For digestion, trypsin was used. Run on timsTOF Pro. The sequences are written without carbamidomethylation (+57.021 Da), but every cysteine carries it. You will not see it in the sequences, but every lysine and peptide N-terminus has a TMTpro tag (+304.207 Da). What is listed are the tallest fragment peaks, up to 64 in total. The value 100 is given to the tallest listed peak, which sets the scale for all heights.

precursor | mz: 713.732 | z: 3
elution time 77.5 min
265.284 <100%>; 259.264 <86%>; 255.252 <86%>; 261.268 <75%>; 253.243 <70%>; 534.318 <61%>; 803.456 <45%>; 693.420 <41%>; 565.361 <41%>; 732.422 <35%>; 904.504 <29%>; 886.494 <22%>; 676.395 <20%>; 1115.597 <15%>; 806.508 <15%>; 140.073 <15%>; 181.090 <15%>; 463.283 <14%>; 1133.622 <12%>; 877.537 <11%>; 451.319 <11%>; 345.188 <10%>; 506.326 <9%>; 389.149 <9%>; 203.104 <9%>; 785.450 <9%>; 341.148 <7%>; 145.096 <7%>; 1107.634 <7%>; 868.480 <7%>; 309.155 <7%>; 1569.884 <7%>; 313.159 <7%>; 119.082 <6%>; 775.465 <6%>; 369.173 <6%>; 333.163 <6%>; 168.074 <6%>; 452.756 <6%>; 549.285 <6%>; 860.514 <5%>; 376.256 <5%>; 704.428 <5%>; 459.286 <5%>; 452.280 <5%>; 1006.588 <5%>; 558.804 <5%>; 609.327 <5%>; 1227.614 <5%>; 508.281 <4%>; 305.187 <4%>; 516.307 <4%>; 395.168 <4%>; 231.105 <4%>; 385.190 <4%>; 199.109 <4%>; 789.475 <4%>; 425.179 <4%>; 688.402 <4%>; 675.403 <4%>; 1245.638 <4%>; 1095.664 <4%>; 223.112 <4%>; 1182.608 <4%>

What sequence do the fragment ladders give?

With m/z 713.732 and charge 3+, the precursor has a neutral mass of 2138.174 Da.

y ladder (C-terminus first), start = water + proton (19.018):
y1 451.319: +432.301 = K(+304.21)
y2 565.361: +114.042 = N
y3 693.420: +128.059 = Q
y4 806.508: +113.088 = L/I
y5 877.537: +71.029 = A
y6 1006.588: +129.051 = E
y7 1107.634: +101.046 = T
From the last y ion up to MH+: 1031.55 = residues left unassigned

b ions read from the N-terminal end; the starting point is a proton (1.007):
b1 376.256: +375.249 = A with the terminal +304.21
b2 463.283: +87.027 = S
b3 534.318: +71.035 = A
b5 732.422: +198.104 = a gap that could be P + T
b6 803.456: +71.034 = A
b7 904.504: +101.048 = T
b9 1133.622: +229.118 = a gap that could be Q + T

b 904.504 plus y 1107.634 differs from the neutral mass plus two protons by 128.05 = Q

Result: ASA[198.104]ATQTEALQNK, incomplete where a mass is shown. Mass does not tell L from I, so L stands for either.

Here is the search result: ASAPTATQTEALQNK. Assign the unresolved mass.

198.104 = PT (calculated 198.100)
The whole peptide comes to 2138.183 Da, against 2138.174 measured.

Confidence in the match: near certain, 99%
Identified fragments: 199.109 (int. PT), 376.256 (b1), 451.319 (y1), 463.283 (b2), 506.326 (a3), 516.307 (b3-H2O), 534.318 (b3), 565.361 (y2), 676.395 (y3-NH3), 693.420 (y3), 704.428 (a5), 732.422 (b5), 775.465 (a6), 785.450 (b6-H2O), 789.475 (y4-NH3), 803.456 (b6), 806.508 (y4), 860.514 (y5-NH3), 877.537 (y5), 886.494 (b7-H2O), 904.504 (b7), 1006.588 (y6), 1107.634 (y7), 1115.597 (b9-H2O), 1133.622 (b9), 1245.638 (b10-NH3)